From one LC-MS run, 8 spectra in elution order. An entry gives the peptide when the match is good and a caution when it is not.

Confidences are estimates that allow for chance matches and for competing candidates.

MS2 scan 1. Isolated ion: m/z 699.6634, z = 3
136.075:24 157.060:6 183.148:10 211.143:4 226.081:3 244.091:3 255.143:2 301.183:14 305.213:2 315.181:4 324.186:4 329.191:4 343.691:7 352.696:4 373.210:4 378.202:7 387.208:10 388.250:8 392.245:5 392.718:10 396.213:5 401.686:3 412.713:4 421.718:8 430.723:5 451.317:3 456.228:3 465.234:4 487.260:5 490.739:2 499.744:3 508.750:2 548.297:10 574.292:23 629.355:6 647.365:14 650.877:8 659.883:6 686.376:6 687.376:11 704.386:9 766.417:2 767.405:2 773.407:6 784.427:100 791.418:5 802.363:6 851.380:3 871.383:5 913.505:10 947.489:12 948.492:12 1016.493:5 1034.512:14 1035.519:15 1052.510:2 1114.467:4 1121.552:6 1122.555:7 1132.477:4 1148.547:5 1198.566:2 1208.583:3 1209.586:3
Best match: [TMTpro]-SSS[Phospho]VGSSSSYPISSAGPR
Assignment confidence: 0.55
Alternatives: [TMTpro]-SS[Phospho]SVGSSSSYPISSAGPR (0.40)
What each peak is (best match):
136.075 24 imm Y
157.060 6 none
183.148 10 internal-PI-CO
211.143 4 internal-PI
226.081 3 none
244.091 3 none
255.143 2 y2-NH3
301.183 14 none
305.213 2 cleaved tag
315.181 4 none
324.186 4 none
329.191 4 y3
343.691 7 none
352.696 4 none
373.210 4 none
378.202 7 none
387.208 10 none
388.250 8 none
392.245 5 b1
392.718 10 y8^2
396.213 5 none
401.686 3 none
412.713 4 none
421.718 8 none
430.723 5 none
451.317 3 none
456.228 3 none
465.234 4 none
487.260 5 y5
490.739 2 none
499.744 3 none
508.750 2 none
548.297 10 b3-H3PO4
574.292 23 y6
629.355 6 none
647.365 14 b4-H3PO4
650.877 8 none
659.883 6 none
686.376 6 none
687.376 11 y7
704.386 9 b5-H3PO4
766.417 2 y8-H2O
767.405 2 y8-NH3
773.407 6 none
784.427 100 y8
791.418 5 b6-H3PO4
802.363 6 b5
851.380 3 none
871.383 5 b6-H2O
913.505 10 none
947.489 12 y9
948.492 12 y9 isotope
1016.493 5 none
1034.512 14 y10
1035.519 15 y10 isotope
1052.510 2 b9-H3PO4
1114.467 4 none
1121.552 6 y11
1122.555 7 y11 isotope
1132.477 4 b9-H2O
1148.547 5 none
1198.566 2 none
1208.583 3 y12
1209.586 3 y12 isotope

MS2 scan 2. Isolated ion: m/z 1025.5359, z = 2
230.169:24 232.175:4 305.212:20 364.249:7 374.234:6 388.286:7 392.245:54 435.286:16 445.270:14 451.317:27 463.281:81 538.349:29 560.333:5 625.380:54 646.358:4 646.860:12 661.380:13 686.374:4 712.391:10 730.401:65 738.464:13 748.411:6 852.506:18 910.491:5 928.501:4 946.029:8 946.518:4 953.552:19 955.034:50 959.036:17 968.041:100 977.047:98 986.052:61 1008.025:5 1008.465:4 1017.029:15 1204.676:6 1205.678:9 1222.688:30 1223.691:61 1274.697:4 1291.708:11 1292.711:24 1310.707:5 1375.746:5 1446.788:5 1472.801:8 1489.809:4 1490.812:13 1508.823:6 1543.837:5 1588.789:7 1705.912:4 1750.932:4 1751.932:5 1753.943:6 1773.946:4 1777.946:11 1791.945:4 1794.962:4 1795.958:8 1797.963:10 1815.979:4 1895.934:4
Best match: [TMTpro]-SAPTS[Phospho]PTATNISSK[TMTpro]
Assignment confidence: 0.98
What each peak is:
230.169 24 none
232.175 4 none
305.212 20 cleaved tag
364.249 7 a1
374.234 6 none
388.286 7 none
392.245 54 b1
435.286 16 a2
445.270 14 b2-H2O
451.317 27 y1
463.281 81 b2
538.349 29 y2
560.333 5 b3
625.380 54 y3
646.358 4 y10-H3PO4^2
646.860 12 none
661.380 13 b4
686.374 4 none
712.391 10 none
730.401 65 b5-H3PO4
738.464 13 y4
748.411 6 none
852.506 18 y5
910.491 5 none
928.501 4 b7-H3PO4
946.029 8 none
946.518 4 none
953.552 19 y6
955.034 50 none
959.036 17 none
968.041 100 none
977.047 98 none
986.052 61 none
1008.025 5 none
1008.465 4 b7-H2O
1017.029 15 prec-NH3^2
1204.676 6 y9-H2O
1205.678 9 none
1222.688 30 y9
1223.691 61 none
1274.697 4 none
1291.708 11 y10-H3PO4
1292.711 24 none
1310.707 5 none
1375.746 5 none
1446.788 5 none
1472.801 8 none
1489.809 4 y12-H3PO4
1490.812 13 none
1508.823 6 none
1543.837 5 none
1588.789 7 none
1705.912 4 none
1750.932 4 none
1751.932 5 none
1753.943 6 none
1773.946 4 none
1777.946 11 none
1791.945 4 none
1794.962 4 none
1795.958 8 none
1797.963 10 none
1815.979 4 none
1895.934 4 none

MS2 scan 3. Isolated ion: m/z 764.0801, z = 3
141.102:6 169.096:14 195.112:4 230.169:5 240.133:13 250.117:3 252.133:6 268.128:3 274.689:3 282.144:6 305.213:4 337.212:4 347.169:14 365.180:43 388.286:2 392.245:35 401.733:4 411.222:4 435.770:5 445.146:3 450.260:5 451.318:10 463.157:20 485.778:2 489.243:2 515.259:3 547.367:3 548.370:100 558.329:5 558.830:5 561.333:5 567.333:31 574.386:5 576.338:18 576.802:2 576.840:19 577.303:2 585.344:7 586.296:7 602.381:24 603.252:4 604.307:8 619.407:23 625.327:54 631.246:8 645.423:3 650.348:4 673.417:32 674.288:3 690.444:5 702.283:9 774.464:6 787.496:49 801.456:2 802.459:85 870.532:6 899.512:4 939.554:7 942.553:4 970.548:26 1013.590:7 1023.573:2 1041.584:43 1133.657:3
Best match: [TMTpro]-SPLAEPAAPPST[Phospho]PAAPK[TMTpro]
Assignment confidence: 0.95
What each peak is:
141.102 6 internal-PA-CO
169.096 14 internal-PA
195.112 4 internal-PP
230.169 5 none
240.133 13 internal-PAA
250.117 3 none
252.133 6 none
268.128 3 none
274.689 3 y2^2
282.144 6 internal-PPS
305.213 4 cleaved tag
337.212 4 y4-NH3^2
347.169 14 none
365.180 43 none
388.286 2 none
392.245 35 b1
401.733 4 none
411.222 4 internal-PLAE
435.770 5 y6-H3PO4^2
445.146 3 none
450.260 5 none
451.318 10 y1
463.157 20 internal-PPST[Phospho]
485.778 2 none
489.243 2 none
515.259 3 none
547.367 3 none
548.370 100 y2
558.329 5 none
558.830 5 none
561.333 5 none
567.333 31 none
574.386 5 a3
576.338 18 y9-H3PO4^2
576.802 2 y8^2
576.840 19 y9-H3PO4^2 isotope
577.303 2 y8^2 isotope
585.344 7 none
586.296 7 none
602.381 24 b3
603.252 4 none
604.307 8 none
619.407 23 y3
625.327 54 y9^2
631.246 8 internal-PPST[Phospho]PA
645.423 3 a4
650.348 4 none
673.417 32 b4
674.288 3 none
690.444 5 y4
702.283 9 none
774.464 6 a5
787.496 49 y5
801.456 2 none
802.459 85 b5
870.532 6 y6-H3PO4
899.512 4 b6
939.554 7 none
942.553 4 a7
970.548 26 b7
1013.590 7 a8
1023.573 2 b8-H2O
1041.584 43 b8
1133.657 3 none

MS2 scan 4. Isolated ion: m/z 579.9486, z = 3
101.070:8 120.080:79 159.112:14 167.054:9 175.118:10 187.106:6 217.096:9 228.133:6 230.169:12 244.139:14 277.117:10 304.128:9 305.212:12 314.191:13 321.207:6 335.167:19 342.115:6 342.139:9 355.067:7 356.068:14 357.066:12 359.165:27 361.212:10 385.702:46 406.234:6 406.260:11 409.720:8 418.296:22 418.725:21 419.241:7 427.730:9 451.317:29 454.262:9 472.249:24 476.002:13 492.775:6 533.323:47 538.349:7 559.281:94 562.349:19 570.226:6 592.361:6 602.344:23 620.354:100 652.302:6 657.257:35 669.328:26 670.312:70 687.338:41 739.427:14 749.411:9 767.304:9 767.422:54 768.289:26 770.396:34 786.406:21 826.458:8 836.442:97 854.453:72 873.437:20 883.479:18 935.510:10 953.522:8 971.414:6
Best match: [TMTpro]-IDSFSVQSLDS[Phospho]R
Assignment confidence: 0.99
What each peak is:
101.070 8 imm Q
120.080 79 imm F
159.112 14 internal-SV-CO
167.054 9 none
175.118 10 y1
187.106 6 internal-SV
217.096 9 none
228.133 6 internal-VQ
230.169 12 none
244.139 14 y2-H3PO4
277.117 10 none
304.128 9 none
305.212 12 cleaved tag
314.191 13 none
321.207 6 none
335.167 19 none
342.115 6 y2
342.139 9 none
355.067 7 none
356.068 14 none
357.066 12 none
359.165 27 y3-H3PO4
361.212 10 none
385.702 46 none
406.234 6 none
406.260 11 none
409.720 8 none
418.296 22 b1
418.725 21 none
419.241 7 none
427.730 9 none
451.317 29 none
454.262 9 none
472.249 24 y4-H3PO4
476.002 13 none
492.775 6 none
533.323 47 b2
538.349 7 none
559.281 94 y5-H3PO4
562.349 19 none
570.226 6 y4
592.361 6 a3
602.344 23 b3-H2O
620.354 100 b3
652.302 6 none
657.257 35 y5
669.328 26 none
670.312 70 none
687.338 41 y6-H3PO4
739.427 14 a4
749.411 9 b4-H2O
767.304 9 y6-H2O
767.422 54 b4
768.289 26 y6-NH3
770.396 34 none
786.406 21 y7-H3PO4
826.458 8 a5
836.442 97 b5-H2O
854.453 72 b5
873.437 20 y8-H3PO4
883.479 18 none
935.510 10 b6-H2O
953.522 8 b6
971.414 6 y8

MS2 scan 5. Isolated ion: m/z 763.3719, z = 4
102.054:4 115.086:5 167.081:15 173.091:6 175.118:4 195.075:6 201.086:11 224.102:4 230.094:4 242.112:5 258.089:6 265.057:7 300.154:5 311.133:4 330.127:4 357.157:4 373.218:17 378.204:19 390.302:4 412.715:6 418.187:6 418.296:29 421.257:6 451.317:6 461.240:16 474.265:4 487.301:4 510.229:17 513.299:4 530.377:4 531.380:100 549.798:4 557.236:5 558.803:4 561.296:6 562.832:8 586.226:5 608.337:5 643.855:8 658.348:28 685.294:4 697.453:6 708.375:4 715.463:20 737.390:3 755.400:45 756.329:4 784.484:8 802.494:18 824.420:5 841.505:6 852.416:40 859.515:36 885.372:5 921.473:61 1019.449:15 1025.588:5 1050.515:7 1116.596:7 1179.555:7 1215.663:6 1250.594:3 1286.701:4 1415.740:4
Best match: [TMTpro]-LLPSSGPC[Carbamidomethyl]VAEVSTAEEPS[Phospho]PPSTPTR
Assignment confidence: 0.99
What each peak is:
102.054 4 imm E
115.086 5 none
167.081 15 none
173.091 6 internal-TA
175.118 4 y1
195.075 6 none
201.086 11 internal-AE
224.102 4 internal-SGP-H2O
230.094 4 internal-PC[Carbamidomethyl]-CO
242.112 5 internal-SGP
258.089 6 internal-PC[Carbamidomethyl]
265.057 7 internal-PS[Phospho]
300.154 5 internal-VAE
311.133 4 none
330.127 4 internal-AEE
357.157 4 internal-PC[Carbamidomethyl]V
373.218 17 y3
378.204 19 y7^2
390.302 4 a1
412.715 6 y8-H3PO4^2
418.187 6 none
418.296 29 b1
421.257 6 none
451.317 6 none
461.240 16 y9-H3PO4^2
474.265 4 y4
487.301 4 none
510.229 17 y9^2
513.299 4 none
530.377 4 none
531.380 100 b2
549.798 4 none
557.236 5 internal-PC[Carbamidomethyl]VAE
558.803 4 none
561.296 6 y5
562.832 8 none
586.226 5 internal-PSSGPC[Carbamidomethyl]
608.337 5 none
643.855 8 none
658.348 28 y6
685.294 4 none
697.453 6 b4-H2O
708.375 4 none
715.463 20 b4
737.390 3 y7-H2O
755.400 45 y7
756.329 4 none
784.484 8 b5-H2O
802.494 18 b5
824.420 5 y8-H3PO4
841.505 6 b6-H2O
852.416 40 none
859.515 36 b6
885.372 5 none
921.473 61 y9-H3PO4
1019.449 15 y9
1025.588 5 none
1050.515 7 y10-H3PO4
1116.596 7 b8
1179.555 7 y11-H3PO4
1215.663 6 b9
1250.594 3 y12-H3PO4
1286.701 4 b10
1415.740 4 b11

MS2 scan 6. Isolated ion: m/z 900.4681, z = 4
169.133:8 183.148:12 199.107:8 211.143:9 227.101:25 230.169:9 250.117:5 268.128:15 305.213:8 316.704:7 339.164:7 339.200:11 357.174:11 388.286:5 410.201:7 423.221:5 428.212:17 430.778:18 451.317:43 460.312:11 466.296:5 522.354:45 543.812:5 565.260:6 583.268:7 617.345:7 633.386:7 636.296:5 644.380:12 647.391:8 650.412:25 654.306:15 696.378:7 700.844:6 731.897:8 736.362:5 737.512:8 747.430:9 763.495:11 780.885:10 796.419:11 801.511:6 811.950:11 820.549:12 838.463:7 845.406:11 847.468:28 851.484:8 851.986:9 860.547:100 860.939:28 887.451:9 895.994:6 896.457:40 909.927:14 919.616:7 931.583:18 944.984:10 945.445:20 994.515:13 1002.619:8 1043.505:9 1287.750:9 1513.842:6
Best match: [TMTpro]-K[TMTpro]T[Phospho]VS[Phospho]FSAAEEAPVPEPSTAAPLQAK[TMTpro]
Assignment confidence: 0.98
What each peak is:
169.133 8 none
183.148 12 internal-PL-CO
199.107 8 internal-PE-CO
211.143 9 internal-PL
227.101 25 internal-PE
230.169 9 none
250.117 5 none
268.128 15 none
305.213 8 cleaved tag
316.704 7 none
339.164 7 none
339.200 11 internal-PLQ
357.174 11 internal-PSTA
388.286 5 none
410.201 7 none
423.221 5 internal-PVPE
428.212 17 internal-PSTAA
430.778 18 y5^2
451.317 43 y1
460.312 11 b3-H3PO4^2
466.296 5 y6^2
522.354 45 y2
543.812 5 b4-H3PO4^2
565.260 6 none
583.268 7 internal-PEPSTA
617.345 7 b5-H3PO4^2
633.386 7 y3-NH3
636.296 5 none
644.380 12 y10^2
647.391 8 none
650.412 25 y3
654.306 15 none
696.378 7 b7-H3PO4^2
700.844 6 b6-H2O^2
731.897 8 b8-H3PO4^2
736.362 5 b7-H2O^2
737.512 8 b1
747.430 9 none
763.495 11 y4
780.885 10 b8^2
796.419 11 b9-H3PO4^2
801.511 6 none
811.950 11 none
820.549 12 b2-H3PO4
838.463 7 none
845.406 11 b9^2
847.468 28 none
851.484 8 none
851.986 9 none
860.547 100 y5
860.939 28 b10-H3PO4^2
887.451 9 none
895.994 6 none
896.457 40 b11-H3PO4^2
909.927 14 b10^2
919.616 7 b3-H3PO4
931.583 18 y6
944.984 10 b12-H3PO4^2
945.445 20 b11^2
994.515 13 b13-H3PO4^2
1002.619 8 y7
1043.505 9 b13^2
1287.750 9 y10
1513.842 6 y12

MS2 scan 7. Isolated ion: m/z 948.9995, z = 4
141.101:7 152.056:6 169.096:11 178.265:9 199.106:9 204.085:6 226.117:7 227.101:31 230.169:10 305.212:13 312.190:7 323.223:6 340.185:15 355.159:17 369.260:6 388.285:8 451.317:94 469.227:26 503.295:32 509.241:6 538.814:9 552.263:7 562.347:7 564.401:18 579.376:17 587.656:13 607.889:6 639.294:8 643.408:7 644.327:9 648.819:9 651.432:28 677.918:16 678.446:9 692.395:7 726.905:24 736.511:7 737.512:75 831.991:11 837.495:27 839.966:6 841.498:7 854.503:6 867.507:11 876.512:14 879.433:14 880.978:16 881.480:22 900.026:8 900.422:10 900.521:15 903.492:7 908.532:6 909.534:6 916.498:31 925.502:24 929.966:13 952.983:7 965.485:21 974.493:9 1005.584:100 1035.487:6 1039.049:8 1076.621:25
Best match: [TMTpro]-K[TMTpro]PPS[Phospho]TLAS[Phospho]PQTAPEIETSIAPAGESIK[TMTpro]
Assignment confidence: 0.60
Alternatives: [TMTpro]-K[TMTpro]PPST[Phospho]LAS[Phospho]PQTAPEIETSIAPAGESIK[TMTpro] (0.30)
What each peak is (best match):
141.101 7 internal-AP-CO
152.056 6 none
169.096 11 internal-AP
178.265 9 none
199.106 9 internal-PE-CO
204.085 6 none
226.117 7 internal-PQ
227.101 31 internal-PE
230.169 10 none
305.212 13 cleaved tag
312.190 7 none
323.223 6 none
340.185 15 internal-PEI
355.159 17 internal-PAGE
369.260 6 b1^2
388.285 8 none
451.317 94 y1
469.227 26 internal-PEIE
503.295 32 y7^2
509.241 6 none
538.814 9 y8^2
552.263 7 none
562.347 7 none
564.401 18 y2
579.376 17 none
587.656 13 none
607.889 6 b6-H3PO4^2
639.294 8 none
643.408 7 b7-H3PO4^2
644.327 9 none
648.819 9 none
651.432 28 y3
677.918 16 none
678.446 9 none
692.395 7 b7^2
726.905 24 b8-H3PO4^2
736.511 7 none
737.512 75 b1
831.991 11 none
837.495 27 y5
839.966 6 none
841.498 7 none
854.503 6 none
867.507 11 none
876.512 14 none
879.433 14 none
880.978 16 none
881.480 22 none
900.026 8 none
900.422 10 none
900.521 15 none
903.492 7 none
908.532 6 y6
909.534 6 y6 isotope
916.498 31 none
925.502 24 b12-H3PO4^2
929.966 13 b11-H2O^2
952.983 7 none
965.485 21 b12-H2O^2
974.493 9 b12^2
1005.584 100 y7
1035.487 6 none
1039.049 8 none
1076.621 25 y8

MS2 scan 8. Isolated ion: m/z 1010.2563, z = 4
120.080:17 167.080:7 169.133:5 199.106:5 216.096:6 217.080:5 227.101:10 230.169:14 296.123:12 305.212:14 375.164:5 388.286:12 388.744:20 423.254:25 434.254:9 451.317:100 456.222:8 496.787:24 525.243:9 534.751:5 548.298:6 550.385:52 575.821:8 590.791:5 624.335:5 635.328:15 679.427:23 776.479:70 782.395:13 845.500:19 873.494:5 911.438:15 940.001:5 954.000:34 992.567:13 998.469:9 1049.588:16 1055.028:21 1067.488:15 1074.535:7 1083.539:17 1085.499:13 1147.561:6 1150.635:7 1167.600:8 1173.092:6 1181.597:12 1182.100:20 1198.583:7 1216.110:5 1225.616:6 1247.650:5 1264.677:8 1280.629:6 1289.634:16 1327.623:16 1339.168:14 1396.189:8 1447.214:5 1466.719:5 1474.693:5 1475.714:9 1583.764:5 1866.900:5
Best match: [TMTpro]-ENSFESSLEFK[TMTpro]NSGPVSEVNTGFS[Phospho]PEVK[TMTpro]
Assignment confidence: 0.99
What each peak is:
120.080 17 imm F
167.080 7 none
169.133 5 none
199.106 5 internal-PE-CO
216.096 6 internal-NT
217.080 5 internal-ES
227.101 10 internal-PE
230.169 14 none
296.123 12 none
305.212 14 cleaved tag
375.164 5 none
388.286 12 none
388.744 20 y4^2
423.254 25 y5-H3PO4^2
434.254 9 b1
451.317 100 y1
456.222 8 none
496.787 24 y6-H3PO4^2
525.243 9 none
534.751 5 none
548.298 6 b2
550.385 52 y2
575.821 8 y8-H3PO4^2
590.791 5 none
624.335 5 none
635.328 15 b3
679.427 23 y3
776.479 70 y4
782.395 13 b4
845.500 19 y5-H3PO4
873.494 5 none
911.438 15 b5
940.001 5 none
954.000 34 b11^2
992.567 13 y6-H3PO4
998.469 9 b6
1049.588 16 y7-H3PO4
1055.028 21 none
1067.488 15 b7-H2O
1074.535 7 b14-NH3^2
1083.539 17 none
1085.499 13 b7
1147.561 6 y7
1150.635 7 y8-H3PO4
1167.600 8 none
1173.092 6 none
1181.597 12 none
1182.100 20 none
1198.583 7 b8
1216.110 5 b17-NH3^2
1225.616 6 none
1247.650 5 none
1264.677 8 y9-H3PO4
1280.629 6 b18-NH3^2
1289.634 16 none
1327.623 16 b9
1339.168 14 none
1396.189 8 none
1447.214 5 none
1466.719 5 none
1474.693 5 b10
1475.714 9 none
1583.764 5 none
1866.900 5 none

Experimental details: Phosphoproteomics runs (pSer/pThr/pTyr) of TMT-labelled multiplexed samples, acquired in several TMT batches, each fractionated before LC-MS. The sample: fraction: 1. Digestion protease: trypsin. Acquired with HCD fragmentation.